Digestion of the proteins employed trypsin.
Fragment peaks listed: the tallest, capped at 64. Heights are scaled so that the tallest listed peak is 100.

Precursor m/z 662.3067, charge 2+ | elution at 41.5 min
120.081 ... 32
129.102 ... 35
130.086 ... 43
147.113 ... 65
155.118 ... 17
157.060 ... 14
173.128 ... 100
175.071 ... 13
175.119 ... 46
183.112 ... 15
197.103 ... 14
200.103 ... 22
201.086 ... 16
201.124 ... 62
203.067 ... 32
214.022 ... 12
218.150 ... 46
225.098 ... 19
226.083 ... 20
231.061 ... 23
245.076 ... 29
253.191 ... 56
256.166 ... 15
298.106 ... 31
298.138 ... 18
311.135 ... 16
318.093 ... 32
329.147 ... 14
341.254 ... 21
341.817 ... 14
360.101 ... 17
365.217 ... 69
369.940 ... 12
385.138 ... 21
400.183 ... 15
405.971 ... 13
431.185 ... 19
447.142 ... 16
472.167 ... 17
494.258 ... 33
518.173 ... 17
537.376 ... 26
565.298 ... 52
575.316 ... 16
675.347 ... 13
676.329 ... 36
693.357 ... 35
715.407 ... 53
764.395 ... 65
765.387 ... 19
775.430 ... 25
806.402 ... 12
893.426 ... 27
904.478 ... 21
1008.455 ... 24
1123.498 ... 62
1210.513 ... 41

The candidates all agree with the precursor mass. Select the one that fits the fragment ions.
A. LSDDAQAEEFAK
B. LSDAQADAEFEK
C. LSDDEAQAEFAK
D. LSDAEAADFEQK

It's C: LSDDEAQAEFAK.

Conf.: 0.99
What each peak is: 120.081: imm. F, 129.102: y1-H2O, 130.086: y1-NH3, 147.113: y1, 173.128: a2, 175.071: SD-CO internal, 183.112: b2-H2O, 200.103: AQ internal, 201.086: EA internal, 201.124: b2, 203.067: SD internal, 218.150: y2, 231.061: DD internal, 245.076: DE internal, 298.138: b3-H2O, 311.135: EAQ-H2O internal, 318.093: SDD internal, 329.147: EAQ internal, 360.101: DDE internal, 365.217: y3, 400.183: EAQA internal, 431.185: b4, 494.258: y4, 565.298: y5, 675.347: y6-H2O, 676.329: y6-NH3, 693.357: y6, 764.395: y7, 893.426: y8, 1008.455: y9, 1123.498: y10, 1210.513: y11